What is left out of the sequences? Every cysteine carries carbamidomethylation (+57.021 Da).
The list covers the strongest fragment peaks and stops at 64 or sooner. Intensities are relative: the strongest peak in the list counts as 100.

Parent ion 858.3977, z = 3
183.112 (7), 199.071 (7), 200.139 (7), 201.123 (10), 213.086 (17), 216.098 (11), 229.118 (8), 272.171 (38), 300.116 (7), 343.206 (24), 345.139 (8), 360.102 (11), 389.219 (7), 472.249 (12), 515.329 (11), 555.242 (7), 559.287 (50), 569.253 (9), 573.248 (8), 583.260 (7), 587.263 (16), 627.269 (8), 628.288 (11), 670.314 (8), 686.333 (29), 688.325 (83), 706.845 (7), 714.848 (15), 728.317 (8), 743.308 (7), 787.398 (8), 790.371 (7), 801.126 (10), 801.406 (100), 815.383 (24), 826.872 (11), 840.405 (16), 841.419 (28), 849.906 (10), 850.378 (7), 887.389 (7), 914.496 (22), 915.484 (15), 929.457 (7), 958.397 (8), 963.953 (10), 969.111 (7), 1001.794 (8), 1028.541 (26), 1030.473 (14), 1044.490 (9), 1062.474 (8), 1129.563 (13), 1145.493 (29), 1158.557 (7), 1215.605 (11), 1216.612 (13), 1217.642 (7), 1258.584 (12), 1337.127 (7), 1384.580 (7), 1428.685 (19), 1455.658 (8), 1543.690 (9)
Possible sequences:
- LGSEAEVESQDPDSTNLLESEAPR | high, 98%
Formula: C105H169N29O46
Precursor error: -2.5 ppm
Matched intensity: 64%
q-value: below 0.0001
Neutral mass: 2572.171 Da
Residues the ladder does not order: L1-E6, S9-Q10, P12-D13, P23-R24
Fragment matches:
183.112 7 unknown
199.071 7 unknown
200.139 7 unknown
201.123 10 int EV-CO
213.086 17 int DP
216.098 11 int SQ
229.118 8 int EV
272.171 38 y2
300.116 7 int PDS
343.206 24 y3
345.139 8 int ESQ
360.102 11 unknown
389.219 7 unknown
472.249 12 y4
515.329 11 unknown
555.242 7 unknown
559.287 50 y5
569.253 9 b6-H2O
573.248 8 unknown
583.260 7 unknown
587.263 16 b6
627.269 8 unknown
628.288 11 int PDSTNL
670.314 8 y6-H2O
686.333 29 b7
688.325 83 y6
706.845 7 unknown
714.848 15 y13++
728.317 8 unknown
743.308 7 unknown
787.398 8 unknown
790.371 7 unknown
801.126 10 unknown
801.406 100 y7
815.383 24 b8
826.872 11 unknown
840.405 16 unknown
841.419 28 unknown
849.906 10 unknown
850.378 7 unknown
887.389 7 unknown
914.496 22 y8
915.484 15 unknown
929.457 7 unknown
958.397 8 unknown
963.953 10 unknown
969.111 7 unknown
1001.794 8 unknown
1028.541 26 y9
1030.473 14 b10
1044.490 9 unknown
1062.474 8 unknown
1129.563 13 y10
1145.493 29 b11
1158.557 7 unknown
1215.605 11 unknown
1216.612 13 y11
1217.642 7 unknown
1258.584 12 unknown
1337.127 7 unknown
1384.580 7 unknown
1428.685 19 y13
1455.658 8 unknown
1543.690 9 unknown

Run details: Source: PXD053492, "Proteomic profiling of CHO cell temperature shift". Derived from Cricetulus griseus. Conditions of this sample: strain: CHO-K1 (monoclonal antibody producing); material: cells; medium: SFM-II; treatment: temperature shift to 31 °C. Enzyme: trypsin. Fragmentation was carried out by HCD, with Orbitrap Eclipse as the instrument.